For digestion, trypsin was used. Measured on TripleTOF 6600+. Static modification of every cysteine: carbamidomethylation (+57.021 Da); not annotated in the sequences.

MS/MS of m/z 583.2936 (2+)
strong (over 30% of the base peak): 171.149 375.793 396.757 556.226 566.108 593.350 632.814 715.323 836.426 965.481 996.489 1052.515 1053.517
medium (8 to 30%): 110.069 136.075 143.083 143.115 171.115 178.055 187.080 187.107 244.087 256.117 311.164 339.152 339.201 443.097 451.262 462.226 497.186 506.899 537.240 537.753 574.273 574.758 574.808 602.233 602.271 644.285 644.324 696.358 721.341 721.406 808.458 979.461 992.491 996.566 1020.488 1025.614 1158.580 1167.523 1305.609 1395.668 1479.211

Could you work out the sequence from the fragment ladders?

At charge 2+, a precursor m/z of 583.2936 gives a neutral mass of 1164.573 Da.

Series: y; read from: C-terminus; start: water plus a proton (19.018):
y(n) 451.262: +432.244 = residues left unassigned
y(n) 593.350: +142.088 = a mass that would fit A + A
y(n) 721.406: +128.056 = Q
y(n) 836.426: +115.020 = D
y(n) 965.481: +129.055 = E
y(n) 1052.515: +87.034 = S
Between the last y ion and the whole peptide (MH+): 113.06 = L/I

Reading from the N-terminal end, the b series starts at a proton (1.007):
b(n) 644.285: +643.278 = residues left unassigned
b(n) 715.323: +71.038 = A
Gap from the last b ion to MH+ - H2O: 432.25 = residues left unassigned

From b 644.285, y 593.350 and the neutral mass: 71.05 = A

The steps fix LSEDQAA{432.244}, where a mass stands for residues that they leave open. I and L are not distinguished.

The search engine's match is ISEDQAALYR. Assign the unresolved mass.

LYR accounts for the 432.244 gap (calc. 432.249).
The peptide's calculated mass is 1164.578 Da.

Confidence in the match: 99%
Annotation: Y immonium at 136.075, y3 at 451.262, b5-17 at 556.226, y5 at 593.350, b6 at 644.285, b7 at 715.323, y6 at 721.406, y7 at 836.426, y8 at 965.481, y9 at 1052.515